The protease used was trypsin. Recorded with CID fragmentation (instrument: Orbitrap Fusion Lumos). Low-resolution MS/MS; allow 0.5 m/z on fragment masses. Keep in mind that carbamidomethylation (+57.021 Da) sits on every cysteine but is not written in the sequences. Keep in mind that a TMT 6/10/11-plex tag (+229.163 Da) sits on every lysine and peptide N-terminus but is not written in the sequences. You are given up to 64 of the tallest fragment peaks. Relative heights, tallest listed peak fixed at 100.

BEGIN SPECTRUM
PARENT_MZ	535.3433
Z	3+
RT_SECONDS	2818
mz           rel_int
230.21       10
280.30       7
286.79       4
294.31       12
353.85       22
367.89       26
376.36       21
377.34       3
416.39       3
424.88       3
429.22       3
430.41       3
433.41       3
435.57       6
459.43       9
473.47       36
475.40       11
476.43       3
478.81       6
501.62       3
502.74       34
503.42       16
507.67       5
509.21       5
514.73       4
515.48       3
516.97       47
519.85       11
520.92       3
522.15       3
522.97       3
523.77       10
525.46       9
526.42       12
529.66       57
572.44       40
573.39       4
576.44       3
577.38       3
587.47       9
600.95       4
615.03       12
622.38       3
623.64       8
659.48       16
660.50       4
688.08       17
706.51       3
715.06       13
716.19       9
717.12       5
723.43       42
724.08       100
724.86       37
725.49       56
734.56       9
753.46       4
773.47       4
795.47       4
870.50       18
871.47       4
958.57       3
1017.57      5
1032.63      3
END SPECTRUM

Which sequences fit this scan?
  KFPNSPVK [0.99]

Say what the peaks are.
y3^2 286.79 | b1^2 294.31 | b2^2 367.89 | y1 376.36 | y1 iso1 377.34 | b3^2 416.39 | b4^2 473.47 | y2 475.40 | y2 iso1 476.43 | b5^2 516.97 | p-H2O^3 529.66 | y3 572.44 | y3 iso1 573.39 | b1 587.47 | b7^2 615.03 | y4 659.48 | y4 iso1 660.50 | a2 706.51 | b2 734.56 | y5 773.47 | y6 870.50 | y6 iso1 871.47 | y7 1017.57 | b5 1032.63

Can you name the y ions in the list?
y1, y2, y3, y4, y5, y6 and y7.

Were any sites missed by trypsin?
1; cleavage was missed after K1.